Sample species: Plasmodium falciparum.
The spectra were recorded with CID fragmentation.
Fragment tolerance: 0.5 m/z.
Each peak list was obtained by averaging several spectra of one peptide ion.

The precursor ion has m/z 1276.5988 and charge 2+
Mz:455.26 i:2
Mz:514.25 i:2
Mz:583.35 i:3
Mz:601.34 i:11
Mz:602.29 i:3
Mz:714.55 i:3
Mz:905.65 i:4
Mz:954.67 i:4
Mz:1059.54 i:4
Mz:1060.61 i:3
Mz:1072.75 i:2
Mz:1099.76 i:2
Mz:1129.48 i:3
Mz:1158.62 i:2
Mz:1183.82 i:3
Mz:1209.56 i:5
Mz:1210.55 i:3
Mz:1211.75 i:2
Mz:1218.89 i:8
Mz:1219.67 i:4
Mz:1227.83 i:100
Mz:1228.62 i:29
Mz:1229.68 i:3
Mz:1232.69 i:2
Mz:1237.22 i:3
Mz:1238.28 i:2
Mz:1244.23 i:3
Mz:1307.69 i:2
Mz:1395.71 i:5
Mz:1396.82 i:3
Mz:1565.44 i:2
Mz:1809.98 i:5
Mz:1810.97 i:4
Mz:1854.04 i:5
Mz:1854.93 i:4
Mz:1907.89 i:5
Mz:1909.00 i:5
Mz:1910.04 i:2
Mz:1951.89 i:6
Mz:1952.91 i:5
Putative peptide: SVSEEIPVEEKS[Phospho]VSEEIPVEEK
How sure: probable, 85%
Also possible: something else (unlikely, 15%)
Molecular formula: C106H175N24O46P | Theoretical neutral mass: 2551.1830 Da | Share of listed intensity explained: 69% | Backbone bonds with an ion: 5 of 21 | Order taken from the database: S1-I6, P7-S12, S14-E16, P18-K22
Fragment assignments:
y(5) 601.34
y(6) 714.55
y(9) 1059.54
y(10) 1158.62
y(16) 1907.89
b(17) 1951.89
y(5)-H2O 583.35
y(11)-H2O 1307.69
y(16)-H3PO4 1809.98
y(16)-H3PO4++ 905.65
b(5)-H2O 514.25
b(11)-H2O 1209.56
b(13)-H3PO4 1395.71
b(17)-H3PO4 1854.04
precursor-H3PO4++ 1227.83
y(5) isotope 602.29
y(9) isotope 1060.61
b(13)-H3PO4 isotope 1396.82
b(17)-H3PO4 isotope 1854.93
y(16) isotope 1909.00
b(17) isotope 1952.91